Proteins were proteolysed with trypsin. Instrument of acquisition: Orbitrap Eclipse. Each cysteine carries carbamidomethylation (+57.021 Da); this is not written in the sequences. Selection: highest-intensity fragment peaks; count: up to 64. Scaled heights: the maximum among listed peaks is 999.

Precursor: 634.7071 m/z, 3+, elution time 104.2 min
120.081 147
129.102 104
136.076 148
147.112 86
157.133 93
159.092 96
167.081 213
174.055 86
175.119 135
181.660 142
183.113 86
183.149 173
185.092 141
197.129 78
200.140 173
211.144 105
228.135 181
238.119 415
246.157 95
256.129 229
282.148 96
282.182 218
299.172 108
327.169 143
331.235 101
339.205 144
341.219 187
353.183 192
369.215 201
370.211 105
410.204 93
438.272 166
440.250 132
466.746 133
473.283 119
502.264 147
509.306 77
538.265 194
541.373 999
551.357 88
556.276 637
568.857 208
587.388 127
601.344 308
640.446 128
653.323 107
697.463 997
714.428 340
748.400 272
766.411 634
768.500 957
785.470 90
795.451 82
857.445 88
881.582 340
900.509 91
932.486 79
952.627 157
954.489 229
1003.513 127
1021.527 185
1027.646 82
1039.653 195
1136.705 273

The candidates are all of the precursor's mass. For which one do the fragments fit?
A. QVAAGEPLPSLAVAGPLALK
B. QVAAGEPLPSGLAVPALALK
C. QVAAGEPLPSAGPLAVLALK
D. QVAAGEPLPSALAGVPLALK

D. Tally of matched b and y ions: 14 for A, 12 for B, 14 for C and 18 for D.

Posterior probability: 99%
Fragment annotation: y1-H2O at 129.10, y1 at 147.11, int(PS-H2O) at 167.08, int(PL-CO) at 183.15, int(PS) at 185.09, int(VP) at 197.13, a2 at 200.14, int(PL) at 211.14, b2 at 228.14, int(PSA-H2O) at 238.12, int(PSA) at 256.13, b3-NH3 at 282.15, int(PLA) at 282.18, b3 at 299.17, y3 at 331.24, int(LAGV) at 341.22, b4-NH3 at 353.18, int(LPSA) at 369.22, b4 at 370.21, b5-NH3 at 410.20, int(PSALA) at 440.25, b6-H2O at 538.27, y5 at 541.37, b6 at 556.28, y12²⁺ at 568.86, y6 at 640.45, b7 at 653.32, y7 at 697.46, b8-H2O at 748.40, b8 at 766.41, y8 at 768.50, y9 at 881.58, b10-H2O at 932.49, y10 at 952.63, b11 at 1021.53, y11 at 1039.65, y12 at 1136.71
Another precursor seems to contribute: WDATATELNNALQNLAR (3+), giving y1 at 175.12, y2 at 246.16, y4 at 473.28, y5 at 601.34, y6 at 714.43, y7 at 785.47